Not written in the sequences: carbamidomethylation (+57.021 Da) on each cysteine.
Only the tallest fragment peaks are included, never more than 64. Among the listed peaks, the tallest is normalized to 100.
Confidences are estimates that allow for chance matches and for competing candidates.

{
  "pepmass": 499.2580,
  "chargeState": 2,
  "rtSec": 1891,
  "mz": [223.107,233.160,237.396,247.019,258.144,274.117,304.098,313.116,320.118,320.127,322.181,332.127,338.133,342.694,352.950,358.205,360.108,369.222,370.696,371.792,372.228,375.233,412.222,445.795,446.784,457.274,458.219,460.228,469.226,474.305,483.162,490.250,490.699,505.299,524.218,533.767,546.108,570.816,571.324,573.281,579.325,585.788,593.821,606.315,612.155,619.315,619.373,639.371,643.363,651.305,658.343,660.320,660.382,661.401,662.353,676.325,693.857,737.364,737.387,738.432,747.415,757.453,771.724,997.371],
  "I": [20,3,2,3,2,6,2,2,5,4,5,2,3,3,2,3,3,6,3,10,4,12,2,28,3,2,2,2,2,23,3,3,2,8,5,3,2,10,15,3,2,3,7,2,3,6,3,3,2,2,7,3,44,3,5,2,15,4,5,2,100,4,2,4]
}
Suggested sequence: SYSWVTVR
Chance of being right: 0.99
Modified residues: none | Calculated monoisotopic mass: 996.5029 Da | Error: -1.4 ppm | Intensity explained: 51% | Backbone bonds with an ion: 4 of 7 | Protein: Thioesterase superfamily protein (CCNA_03418, A0A0H3CBJ3) | Location: 82-89 | Precursor neutral mass: 996.501 Da | Order taken from the database: S1-Y2, T6-R8
Annotated peaks: 375.23 is y3 | 474.31 is y4 | 660.38 is y5 | 747.42 is y6 | 338.13 is b3 | 524.22 is b4 | 358.21 is y3-17 | 457.27 is y4-17 | 643.36 is y5-17 | 322.18 is y5-17(2+) | 320.13 is b3-18 | 223.11 is a2 | 490.25 is p-18(2+) | 274.12 is internal SW

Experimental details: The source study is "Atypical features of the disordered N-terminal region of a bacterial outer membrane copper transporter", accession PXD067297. The sample was obtained from Caulobacter vibrioides NA1000. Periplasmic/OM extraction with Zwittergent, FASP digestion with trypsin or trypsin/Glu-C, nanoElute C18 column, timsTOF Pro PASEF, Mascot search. Sample conditions: strain: NA1000; medium: PYE. Protease for the digest: trypsin. The instrument was timsTOF Pro.